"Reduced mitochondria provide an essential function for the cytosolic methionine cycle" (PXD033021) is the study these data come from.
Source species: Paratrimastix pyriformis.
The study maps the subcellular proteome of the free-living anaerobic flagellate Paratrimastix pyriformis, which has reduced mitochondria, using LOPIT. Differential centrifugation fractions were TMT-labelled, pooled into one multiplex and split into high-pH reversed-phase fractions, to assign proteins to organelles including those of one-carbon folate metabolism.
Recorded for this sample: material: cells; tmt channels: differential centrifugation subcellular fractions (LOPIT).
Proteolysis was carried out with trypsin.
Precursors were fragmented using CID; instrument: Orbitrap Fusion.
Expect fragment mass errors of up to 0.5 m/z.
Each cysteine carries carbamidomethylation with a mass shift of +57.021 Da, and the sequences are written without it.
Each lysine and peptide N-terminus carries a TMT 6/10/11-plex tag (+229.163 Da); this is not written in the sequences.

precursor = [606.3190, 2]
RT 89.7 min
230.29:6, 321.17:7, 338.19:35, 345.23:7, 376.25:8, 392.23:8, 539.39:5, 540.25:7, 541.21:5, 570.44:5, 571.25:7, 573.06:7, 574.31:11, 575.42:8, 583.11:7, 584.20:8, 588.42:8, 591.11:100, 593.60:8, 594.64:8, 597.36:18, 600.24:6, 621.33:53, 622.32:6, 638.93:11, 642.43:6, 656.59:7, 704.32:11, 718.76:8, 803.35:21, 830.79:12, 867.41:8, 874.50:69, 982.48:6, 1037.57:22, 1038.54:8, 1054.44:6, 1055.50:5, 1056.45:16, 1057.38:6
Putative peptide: DMDLVAYR
Reliability: 0.99
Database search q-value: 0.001; From protein: Dynein heavy chain, cytoplasmic (PAPYR_1884, A0ABQ8UVI2); Organism: Paratrimastix pyriformis; Observed mass: 1210.623 Da; Order not shown by the fragments: M2-D3
Ion assignments: y2 (338.19) | y5 (621.33) | y7 (867.41) | b1 (345.23) | b3 (591.11) | b4 (704.32) | b5 (803.35) | b6 (874.50) | b7 (1037.57) | y2-NH3 (321.17) | y3-NH3 (392.23) | prec-H2O++ (597.36) | y5 iso1 (622.32) | b7 iso1 (1038.54)